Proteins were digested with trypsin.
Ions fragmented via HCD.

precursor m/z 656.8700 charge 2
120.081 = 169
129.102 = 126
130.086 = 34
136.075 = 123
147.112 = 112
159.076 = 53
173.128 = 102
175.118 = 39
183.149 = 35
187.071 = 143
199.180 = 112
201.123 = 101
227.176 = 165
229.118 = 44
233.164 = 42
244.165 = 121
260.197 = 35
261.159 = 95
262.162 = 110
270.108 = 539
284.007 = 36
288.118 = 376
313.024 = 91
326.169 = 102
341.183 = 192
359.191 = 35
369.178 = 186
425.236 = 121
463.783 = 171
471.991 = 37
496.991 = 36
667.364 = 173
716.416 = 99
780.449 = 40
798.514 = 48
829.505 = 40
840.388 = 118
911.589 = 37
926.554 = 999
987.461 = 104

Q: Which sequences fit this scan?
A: GETVPLDVLQ(+0.98)IK 0.99

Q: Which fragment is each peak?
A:
129.102: y1-H2O+
130.086: y1-NH3+
147.112: y1+
159.076: a2+
173.128: int TV-CO
187.071: b2+
201.123: int TV
229.118: int LD
260.197: y2+
270.108: b3-H2O+
288.118: b3+
326.169: int PLD
369.178: b4-H2O+
425.236: int VPLD
463.783: y8++
667.364: int PLDVLQ(+0.98)
716.416: y6+
829.505: y7+
926.554: y8+

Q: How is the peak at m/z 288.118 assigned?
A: mz=288.118; ion=b3+; description=the first 3 residues (GET), charge 1+

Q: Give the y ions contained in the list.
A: y1, y2, y6, y7 and y8.

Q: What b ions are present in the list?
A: b2 and b3.

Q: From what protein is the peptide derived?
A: Acylglycerol kinase, mitochondrial (AGK, Q53H12), residues 185 to 196.